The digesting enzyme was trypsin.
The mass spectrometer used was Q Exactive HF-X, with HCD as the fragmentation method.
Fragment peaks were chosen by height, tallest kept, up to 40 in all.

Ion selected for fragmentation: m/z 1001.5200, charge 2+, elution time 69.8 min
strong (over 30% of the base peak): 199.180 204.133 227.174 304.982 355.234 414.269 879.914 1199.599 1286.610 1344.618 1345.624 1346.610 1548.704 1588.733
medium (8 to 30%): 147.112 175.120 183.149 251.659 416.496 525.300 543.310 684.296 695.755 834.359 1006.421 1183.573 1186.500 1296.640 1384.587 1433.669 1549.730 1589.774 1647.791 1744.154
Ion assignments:
147.112	y(1)+
199.180	a(2)+
204.133	y(2)+
227.174	b(2)+
355.234	b(3)+
414.269	y(4)+
525.300	y(5)-H2O+
543.310	y(5)+
879.914	y(16)-NH3++
1183.573	b(11)+
1199.599	y(11)+
1296.640	b(12)+
1647.791	y(15)+
Candidate: IIQVDFSGGHEIYEPIGK (prob. 99%)
Formula: C92H140N22O28
Calculated monoisotopic mass: 2001.0207 Da
Matched intensity: 48%
Bonds covered: 9 of 17